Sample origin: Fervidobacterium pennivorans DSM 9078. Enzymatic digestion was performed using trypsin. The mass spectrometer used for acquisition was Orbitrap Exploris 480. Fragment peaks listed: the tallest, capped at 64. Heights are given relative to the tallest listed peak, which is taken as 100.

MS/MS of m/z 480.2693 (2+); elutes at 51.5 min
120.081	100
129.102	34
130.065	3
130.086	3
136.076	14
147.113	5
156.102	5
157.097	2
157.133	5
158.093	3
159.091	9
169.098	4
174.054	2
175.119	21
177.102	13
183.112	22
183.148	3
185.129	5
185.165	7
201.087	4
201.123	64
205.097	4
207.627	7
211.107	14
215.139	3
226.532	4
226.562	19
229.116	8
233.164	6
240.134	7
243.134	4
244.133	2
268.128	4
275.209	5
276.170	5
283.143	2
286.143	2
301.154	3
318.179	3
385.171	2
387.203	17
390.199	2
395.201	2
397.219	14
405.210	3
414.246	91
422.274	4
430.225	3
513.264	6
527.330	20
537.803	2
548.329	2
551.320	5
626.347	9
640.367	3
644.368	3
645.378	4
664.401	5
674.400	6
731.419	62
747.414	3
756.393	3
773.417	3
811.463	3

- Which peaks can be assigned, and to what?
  [(175.119, "y1"), (414.246, "y4"), (207.627, "y4 2+"), (527.330, "y5"), (674.400, "y6"), (731.419, "y7"), (229.116, "b2"), (286.143, "b3"), (158.093, "y1-NH3"), (397.219, "y4-NH3"), (211.107, "b2-H2O"), (268.128, "b3-H2O"), (201.123, "a2"), (129.102, "internal-VG-CO"), (157.097, "internal-VG"), (169.098, "internal-PA"), (177.102, "internal-GF-CO"), (205.097, "internal-GF"), (240.134, "internal-PAA"), (318.179, "internal-GFI"), (120.081, "imm. F")]

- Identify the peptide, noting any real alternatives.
    EVGFIPAAR	0.99